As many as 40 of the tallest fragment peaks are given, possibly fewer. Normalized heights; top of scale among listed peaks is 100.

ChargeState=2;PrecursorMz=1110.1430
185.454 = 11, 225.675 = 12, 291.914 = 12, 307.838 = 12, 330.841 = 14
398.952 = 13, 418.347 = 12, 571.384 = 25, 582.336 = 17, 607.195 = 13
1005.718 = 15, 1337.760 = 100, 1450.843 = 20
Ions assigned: 571.384 -> y5+, 1337.760 -> y11+, 1450.843 -> y12+
Candidate sequences:
1) LSLNEVLLPQLNWQPTLLK: 60%

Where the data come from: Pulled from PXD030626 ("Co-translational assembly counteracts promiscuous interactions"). Organism(s): Saccharomyces cerevisiae. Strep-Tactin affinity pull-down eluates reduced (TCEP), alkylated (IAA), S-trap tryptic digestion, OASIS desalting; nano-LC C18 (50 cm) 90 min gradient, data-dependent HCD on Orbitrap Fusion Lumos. Sample details: material: affinity pull-down eluate. The proteins had been digested by trypsin. Instrument for these spectra: Orbitrap Fusion Lumos. Charge deconvolution was applied to those fragments whose charge was readable.